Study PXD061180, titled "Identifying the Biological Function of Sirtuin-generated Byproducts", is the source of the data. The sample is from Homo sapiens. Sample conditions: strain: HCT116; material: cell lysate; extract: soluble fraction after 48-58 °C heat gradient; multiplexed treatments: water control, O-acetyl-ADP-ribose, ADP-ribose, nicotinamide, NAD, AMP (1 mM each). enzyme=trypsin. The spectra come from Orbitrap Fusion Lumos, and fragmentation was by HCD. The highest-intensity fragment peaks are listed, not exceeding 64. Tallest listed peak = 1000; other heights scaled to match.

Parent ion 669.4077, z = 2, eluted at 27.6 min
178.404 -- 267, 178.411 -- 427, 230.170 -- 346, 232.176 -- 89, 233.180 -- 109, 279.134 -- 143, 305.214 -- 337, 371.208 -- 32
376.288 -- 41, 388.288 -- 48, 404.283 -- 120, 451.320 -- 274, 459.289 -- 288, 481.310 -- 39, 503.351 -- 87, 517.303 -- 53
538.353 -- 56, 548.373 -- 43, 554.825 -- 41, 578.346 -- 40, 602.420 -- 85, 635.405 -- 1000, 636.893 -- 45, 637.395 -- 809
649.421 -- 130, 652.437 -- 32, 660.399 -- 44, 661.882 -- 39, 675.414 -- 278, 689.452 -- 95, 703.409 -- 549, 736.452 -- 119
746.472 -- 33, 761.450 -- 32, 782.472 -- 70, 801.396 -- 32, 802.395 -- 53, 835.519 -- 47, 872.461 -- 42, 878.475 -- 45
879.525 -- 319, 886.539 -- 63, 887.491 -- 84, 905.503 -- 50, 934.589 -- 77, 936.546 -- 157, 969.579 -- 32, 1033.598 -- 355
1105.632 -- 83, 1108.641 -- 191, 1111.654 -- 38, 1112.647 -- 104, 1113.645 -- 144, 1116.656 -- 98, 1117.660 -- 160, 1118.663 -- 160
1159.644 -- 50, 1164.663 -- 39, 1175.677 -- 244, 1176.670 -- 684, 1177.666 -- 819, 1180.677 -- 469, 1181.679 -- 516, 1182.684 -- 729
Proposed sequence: [+304.2071]-PGPFPSK[+304.2071]
Reliability: very high
Modified residues: a TMTpro tag on the N-terminus and a TMTpro tag on K7
Calculated monoisotopic mass: 1336.8000 Da
Mass error: +0.6 ppm
Bond coverage: 6 of 6
Taxon: Homo sapiens
Neutral mass: 1336.801 Da
Peak labels: 451.320: y1; 538.353: y2; 635.405: y3; 782.472: y4; 879.525: y5; 936.546: y6; 459.289: b2; 703.409: b4; 887.491: b6; 675.414: a4; 660.399: parent-H2O 2+; 305.214: whole tag